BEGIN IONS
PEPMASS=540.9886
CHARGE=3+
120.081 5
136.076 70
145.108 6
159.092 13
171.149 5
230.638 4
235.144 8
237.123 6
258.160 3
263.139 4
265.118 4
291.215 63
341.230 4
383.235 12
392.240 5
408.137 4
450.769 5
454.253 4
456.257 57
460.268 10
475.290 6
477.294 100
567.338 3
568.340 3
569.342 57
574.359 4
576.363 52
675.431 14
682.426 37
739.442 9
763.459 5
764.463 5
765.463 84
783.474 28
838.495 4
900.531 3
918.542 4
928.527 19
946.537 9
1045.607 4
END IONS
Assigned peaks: {"y1": 291.215, "y2": 477.294, "y3": 576.363, "y4": 675.431, "y5": 838.495, "b2": 341.230, "b3": 456.257, "b4": 569.342, "b5": 682.426, "b6": 783.474, "b7": 946.537, "b8": 1045.607, "y2-NH3": 460.268, "y2-NH3²⁺": 230.638, "y8-H2O²⁺": 574.359, "b6-H2O": 765.463, "b7-H2O": 928.527, "a7": 918.542, "internal YV-CO": 235.144, "internal TY-CO": 237.123, "internal YV": 263.139, "internal TY": 265.118, "Y immonium": 136.076, "W immonium": 159.092, "whole tag": 145.108}
Match: [iTRAQ4plex]-PVDILTYVVWK[iTRAQ4plex]
Estimated confidence: 0.99
Modified residues: an iTRAQ 4-plex tag on the N-terminus and an iTRAQ 4-plex tag on K11; Molecular formula: C74[13C]6H125N15[15N]2O18; Calculated monoisotopic mass: 1619.9531 Da; Mass error: -5.6 ppm; Explained intensity: 89%; From protein: L-lactate dehydrogenase C chain (Ldhc, P00342); Peptide ends: one end was not made by the enzyme

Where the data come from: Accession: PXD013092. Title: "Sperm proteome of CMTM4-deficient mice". The specimen is from Mus musculus. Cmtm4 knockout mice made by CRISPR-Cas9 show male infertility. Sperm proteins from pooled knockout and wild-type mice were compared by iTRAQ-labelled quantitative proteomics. Recorded for this sample: material: sperm; itraq mix: Cmtm4 knockout and wild type. The proteins had been digested by trypsin. The mass spectrometer was Q Exactive.